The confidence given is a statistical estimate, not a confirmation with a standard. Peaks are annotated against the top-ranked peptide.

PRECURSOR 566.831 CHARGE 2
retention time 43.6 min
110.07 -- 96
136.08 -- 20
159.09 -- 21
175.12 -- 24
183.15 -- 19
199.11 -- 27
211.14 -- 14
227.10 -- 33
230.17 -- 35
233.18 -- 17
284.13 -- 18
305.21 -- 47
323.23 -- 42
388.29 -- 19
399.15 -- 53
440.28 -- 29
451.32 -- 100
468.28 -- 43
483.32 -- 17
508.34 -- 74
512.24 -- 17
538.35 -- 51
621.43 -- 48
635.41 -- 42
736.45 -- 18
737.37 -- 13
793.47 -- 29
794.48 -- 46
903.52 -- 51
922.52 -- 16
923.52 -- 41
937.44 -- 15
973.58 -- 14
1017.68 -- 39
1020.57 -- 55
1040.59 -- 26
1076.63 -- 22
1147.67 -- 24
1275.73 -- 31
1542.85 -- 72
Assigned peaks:
* 451.32 = y1
* 508.34 = y2
* 621.43 = y3
* 736.45 = y4
* 793.47 = y5
* 922.52 = y6
* 211.14 = b2
* 512.24 = b5
* 183.15 = a2
* 284.13 = internal-PEG
* 399.15 = internal-PEGD
* 305.21 = intact tag
Best match: LPEGDLGK[TMTpro]
Estimated confidence: 99%
PTMs: a TMTpro tag on K8 | Molecular formula: C44[13C]7H86N10[15N]2O16 | Share of listed intensity explained: 32% | Bond coverage: 6 of 7 | Observed mass: 1131.647 Da | Stretches of unproven order: L1-P2

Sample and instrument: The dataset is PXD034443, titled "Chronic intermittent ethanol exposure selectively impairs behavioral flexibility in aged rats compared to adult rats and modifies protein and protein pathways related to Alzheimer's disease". Sample source (organism): Rattus norvegicus. Conditions of this sample: material: hippocampus; time: young adult (8 weeks old at start); tmt mix: ethanol gavage and water gavage rats; fraction: 12. The protease used was trypsin. Measurements were performed with Q Exactive HF as the instrument.